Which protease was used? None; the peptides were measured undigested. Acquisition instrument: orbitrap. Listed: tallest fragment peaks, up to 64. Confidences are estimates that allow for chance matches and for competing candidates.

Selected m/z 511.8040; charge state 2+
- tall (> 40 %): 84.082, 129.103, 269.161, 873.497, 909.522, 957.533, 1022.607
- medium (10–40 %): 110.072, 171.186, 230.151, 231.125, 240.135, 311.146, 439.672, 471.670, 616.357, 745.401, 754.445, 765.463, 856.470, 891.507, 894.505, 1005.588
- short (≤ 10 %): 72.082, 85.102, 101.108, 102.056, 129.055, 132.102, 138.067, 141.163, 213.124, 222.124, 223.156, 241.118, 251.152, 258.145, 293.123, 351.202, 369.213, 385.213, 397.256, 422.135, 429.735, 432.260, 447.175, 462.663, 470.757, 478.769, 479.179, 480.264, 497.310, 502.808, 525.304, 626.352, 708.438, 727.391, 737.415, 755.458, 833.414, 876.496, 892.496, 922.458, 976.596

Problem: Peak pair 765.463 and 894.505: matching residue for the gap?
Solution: Here the gap is 129.042, a match for glutamate (E) with its residue mass of 129.043.

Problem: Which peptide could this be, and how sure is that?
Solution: KEGPITKHI - 0.99

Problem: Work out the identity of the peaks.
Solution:
* 84.082 = immonium K-NH3
* 101.108 = a1+
* 102.056 = immonium E
* 110.072 = immonium H
* 132.102 = y1+
* 230.151 = a2+
* 240.135 = b2-H2O+
* 241.118 = b2-NH3+
* 251.152 = y2-H2O+
* 258.145 = b2+
* 269.161 = y2+
* 369.213 = b7-NH3++
* 397.256 = y3+
* 497.310 = a5+
* 525.304 = b5+
* 626.352 = b6+
* 708.438 = y6+
* 737.415 = b7-NH3+
* 754.445 = b7+
* 765.463 = y7+
* 873.497 = b8-H2O+
* 876.496 = y8-H2O+
* 891.507 = b8+
* 894.505 = y8+
* 1022.607 = prec+

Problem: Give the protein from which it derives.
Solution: AT-rich interactive domain-containing protein 2 (ARID2, Q68CP9), residues 1760 to 1768.

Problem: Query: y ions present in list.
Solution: y1, y2, y3, y6, y7 and y8.